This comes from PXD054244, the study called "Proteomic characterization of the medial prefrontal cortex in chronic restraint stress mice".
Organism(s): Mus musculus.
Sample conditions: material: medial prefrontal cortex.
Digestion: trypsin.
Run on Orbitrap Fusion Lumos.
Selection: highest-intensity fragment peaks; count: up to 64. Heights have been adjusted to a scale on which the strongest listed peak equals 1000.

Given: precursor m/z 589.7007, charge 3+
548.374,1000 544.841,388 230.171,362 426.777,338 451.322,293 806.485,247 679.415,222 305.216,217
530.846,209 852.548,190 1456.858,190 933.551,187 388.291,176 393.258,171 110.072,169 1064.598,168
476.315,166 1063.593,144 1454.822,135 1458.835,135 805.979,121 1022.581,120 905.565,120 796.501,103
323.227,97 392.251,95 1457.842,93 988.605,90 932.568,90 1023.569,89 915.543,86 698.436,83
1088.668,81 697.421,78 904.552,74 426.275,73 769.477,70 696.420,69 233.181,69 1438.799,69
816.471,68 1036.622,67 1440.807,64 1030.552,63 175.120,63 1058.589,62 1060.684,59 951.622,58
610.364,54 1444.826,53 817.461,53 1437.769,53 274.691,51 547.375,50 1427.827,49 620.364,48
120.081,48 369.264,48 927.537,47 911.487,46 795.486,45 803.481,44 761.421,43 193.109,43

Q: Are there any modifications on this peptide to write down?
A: Yes, it has a TMTpro tag on the N-terminus, a TMTpro tag on K1 and a TMTpro tag on K7.

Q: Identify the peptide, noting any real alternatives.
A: [+304.2071]-K[+304.2071]DVHMPK[+304.2071] (very strong)

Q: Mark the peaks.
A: 110.072: imm H; 274.691: y2^2; 305.216: intact tag; 369.264: b1^2; 426.777: b2^2; 451.322: y1; 476.315: b3^2; 544.841: b4^2; 548.374: y2; 610.364: b5^2; 679.415: y3; 816.471: y4; 852.548: b2; 915.543: y5; 951.622: b3; 1060.684: a4; 1088.668: b4

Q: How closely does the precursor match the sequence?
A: By calculation the m/z is 589.6971, which means an error of +6.1 ppm.

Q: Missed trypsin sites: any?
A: No cut occurred after K1, so the count is 1.

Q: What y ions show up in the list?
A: y1, y2, y3, y4 and y5.